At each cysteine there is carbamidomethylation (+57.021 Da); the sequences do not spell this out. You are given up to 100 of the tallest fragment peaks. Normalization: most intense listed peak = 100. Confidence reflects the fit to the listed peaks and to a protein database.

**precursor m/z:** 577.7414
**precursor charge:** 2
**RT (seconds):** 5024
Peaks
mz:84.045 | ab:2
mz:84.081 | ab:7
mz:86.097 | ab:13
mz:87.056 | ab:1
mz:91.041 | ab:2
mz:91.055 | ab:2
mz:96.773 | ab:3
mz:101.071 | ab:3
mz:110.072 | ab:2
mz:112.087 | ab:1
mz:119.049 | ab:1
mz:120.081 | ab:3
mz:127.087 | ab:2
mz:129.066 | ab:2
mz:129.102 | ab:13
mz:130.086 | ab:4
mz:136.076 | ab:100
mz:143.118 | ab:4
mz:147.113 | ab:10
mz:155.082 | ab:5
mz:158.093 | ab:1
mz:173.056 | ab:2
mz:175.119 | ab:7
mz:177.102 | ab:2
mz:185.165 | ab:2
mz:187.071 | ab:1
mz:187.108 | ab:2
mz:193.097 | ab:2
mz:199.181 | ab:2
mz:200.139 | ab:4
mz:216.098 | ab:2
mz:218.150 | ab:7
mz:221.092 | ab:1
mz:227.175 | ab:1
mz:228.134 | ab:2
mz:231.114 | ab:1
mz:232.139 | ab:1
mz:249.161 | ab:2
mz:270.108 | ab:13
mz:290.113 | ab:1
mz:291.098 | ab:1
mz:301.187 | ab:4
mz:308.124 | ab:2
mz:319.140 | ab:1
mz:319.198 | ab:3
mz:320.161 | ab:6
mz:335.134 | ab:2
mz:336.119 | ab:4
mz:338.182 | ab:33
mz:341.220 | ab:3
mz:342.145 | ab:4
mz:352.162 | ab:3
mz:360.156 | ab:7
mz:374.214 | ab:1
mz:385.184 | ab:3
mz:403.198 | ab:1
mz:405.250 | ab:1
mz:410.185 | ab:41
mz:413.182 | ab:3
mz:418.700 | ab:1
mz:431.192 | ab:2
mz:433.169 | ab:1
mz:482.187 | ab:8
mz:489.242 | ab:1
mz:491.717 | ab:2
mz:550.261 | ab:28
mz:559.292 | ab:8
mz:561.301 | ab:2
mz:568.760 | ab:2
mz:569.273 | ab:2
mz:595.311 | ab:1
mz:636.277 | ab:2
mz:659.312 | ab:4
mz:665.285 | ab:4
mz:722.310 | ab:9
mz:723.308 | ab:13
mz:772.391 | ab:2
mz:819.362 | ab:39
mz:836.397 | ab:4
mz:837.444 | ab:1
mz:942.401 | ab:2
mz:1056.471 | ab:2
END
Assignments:
- 175.12: y_1 +R
- 338.18: y_2 +Y
- 550.26: y_4 +PD
- 665.29: y_5 +D
- 722.31: y_6 +G
- 819.36: y_7 +P
- 410.19: y_7++
- 491.72: y_8++ +Y
- 173.06: b_2 +DG
- 336.12: b_3 +Y
- 433.17: b_4 +P
- 158.09: y_1-NH3
- 308.12: a_3
- 127.09: internal PG-CO
- 155.08: internal PG
- 193.10: internal GY-CO
- 221.09: internal GY
- 270.11: internal PGD
- 482.19: internal PGDPD
- 112.09: Imm-R-NH3
- 136.08: Imm-Y
Peptide call: DGYPGDPDYR, 99%
Modified residues: none | Calculated mass: 1153.4676 Da | Intensity explained: 61% | Bond coverage: 7 of 9 | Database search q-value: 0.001 | Neutral mass: 1153.468 Da | Order not fixed by the main ion series: D1-G2, P7-D8

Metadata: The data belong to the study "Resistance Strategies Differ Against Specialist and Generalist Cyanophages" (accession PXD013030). Recorded for this sample: organism: Synechococcus; treatment: cyanophage infection. Cleaved with trypsin. Fragmentation was carried out by HCD, with Q Exactive as the instrument.